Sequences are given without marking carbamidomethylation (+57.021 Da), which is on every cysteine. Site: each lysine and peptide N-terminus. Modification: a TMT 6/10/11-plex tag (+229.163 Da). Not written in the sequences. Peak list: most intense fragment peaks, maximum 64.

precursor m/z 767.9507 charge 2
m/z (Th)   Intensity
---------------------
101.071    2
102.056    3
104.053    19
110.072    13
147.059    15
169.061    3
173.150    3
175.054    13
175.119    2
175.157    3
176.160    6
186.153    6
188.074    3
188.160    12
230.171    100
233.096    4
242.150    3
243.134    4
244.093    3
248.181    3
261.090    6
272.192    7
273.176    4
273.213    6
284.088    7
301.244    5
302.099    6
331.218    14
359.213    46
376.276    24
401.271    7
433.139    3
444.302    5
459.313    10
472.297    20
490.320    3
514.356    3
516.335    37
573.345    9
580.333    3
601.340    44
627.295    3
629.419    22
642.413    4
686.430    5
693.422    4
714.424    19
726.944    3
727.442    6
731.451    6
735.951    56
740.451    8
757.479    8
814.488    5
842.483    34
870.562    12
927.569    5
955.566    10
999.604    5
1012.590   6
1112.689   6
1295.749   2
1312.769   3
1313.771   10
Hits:
* ELELQIGM(ox)K (confidence 99%)
PTMs: oxidation on M8 | Chemical formula: C62[13C]8H121N13[15N]2O20S | Bond coverage: 8 of 8 | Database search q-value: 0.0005 | Order taken from the database: none
Fragment annotation:
376.276 → y1
580.333 → y3
693.422 → y4
359.213 → b1
472.297 → b2
601.340 → b3
714.424 → b4
842.483 → b5
955.566 → b6
1012.590 → b7
459.313 → y2-CH4SO
516.335 → y3-CH4SO
629.419 → y4-CH4SO
757.479 → y5-CH4SO
870.562 → y6-CH4SO
999.604 → y7-CH4SO
1112.689 → y8-CH4SO
331.218 → a1
444.302 → a2
573.345 → a3
686.430 → a4
814.488 → a5
927.569 → a6
735.951 → precursor-CH4SO²⁺
101.071 → immonium Q
102.056 → immonium E
104.053 → immonium M
230.171 → cleaved tag

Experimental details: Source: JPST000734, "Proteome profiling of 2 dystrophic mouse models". The sample was obtained from Mus musculus. Conditions of this sample: strain: C57BL/6 background; material: tibialis anterior muscle; health: mixed: healthy and Duchenne muscular dystrophy models; multiplexed genotypes: wild type, mdx, mdx52 (3 mice each); fraction: IEF fraction 47. Enzymatic digestion was performed using trypsin. Spectra from Q Exactive, fragmentation method HCD.